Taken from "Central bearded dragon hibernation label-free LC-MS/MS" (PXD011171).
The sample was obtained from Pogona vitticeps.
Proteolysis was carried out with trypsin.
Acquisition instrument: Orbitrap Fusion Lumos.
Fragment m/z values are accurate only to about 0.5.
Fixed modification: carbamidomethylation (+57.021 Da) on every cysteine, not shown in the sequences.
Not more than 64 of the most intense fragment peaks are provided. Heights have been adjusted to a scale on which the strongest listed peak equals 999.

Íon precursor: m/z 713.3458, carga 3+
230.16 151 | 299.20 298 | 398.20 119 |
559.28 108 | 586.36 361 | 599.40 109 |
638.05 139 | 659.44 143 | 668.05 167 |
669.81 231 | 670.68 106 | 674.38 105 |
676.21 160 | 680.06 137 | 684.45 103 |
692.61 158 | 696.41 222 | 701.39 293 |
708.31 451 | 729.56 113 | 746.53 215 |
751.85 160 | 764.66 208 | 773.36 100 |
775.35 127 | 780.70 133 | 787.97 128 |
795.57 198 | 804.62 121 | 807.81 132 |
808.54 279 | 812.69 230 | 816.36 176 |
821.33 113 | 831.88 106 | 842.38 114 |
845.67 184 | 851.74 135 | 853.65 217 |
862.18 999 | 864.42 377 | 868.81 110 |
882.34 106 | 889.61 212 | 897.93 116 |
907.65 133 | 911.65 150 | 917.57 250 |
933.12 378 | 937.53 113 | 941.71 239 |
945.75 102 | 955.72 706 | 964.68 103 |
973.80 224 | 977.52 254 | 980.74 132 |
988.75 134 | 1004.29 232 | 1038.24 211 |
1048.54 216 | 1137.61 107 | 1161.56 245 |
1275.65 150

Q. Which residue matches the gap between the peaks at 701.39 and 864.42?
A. Gap 163.03: tyrosine (Y), residue mass 163.06.

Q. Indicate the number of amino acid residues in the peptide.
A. Residue count: 19.

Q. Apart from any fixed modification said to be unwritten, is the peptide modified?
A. No modification to report.

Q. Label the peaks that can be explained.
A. b2 230.16 | b4-H2O 398.20 | y5 586.36 | b12(2+) 638.05 | y6 701.39 | y15(2+) 862.18 | y7 864.42 | y16(2+) 911.65 | y8 or b9 977.52 | y9 1048.54 | b11 or y10 1161.56 | y11 1275.65

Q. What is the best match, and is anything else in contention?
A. NDSVPVNHNLAIYDGPEQR
ID confidence: 99%

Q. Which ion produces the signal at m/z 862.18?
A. Peak at m/z 862.18, assigned y15(2+): the last 15 residues (PVNHNLAIYDGPEQR), charge 2+.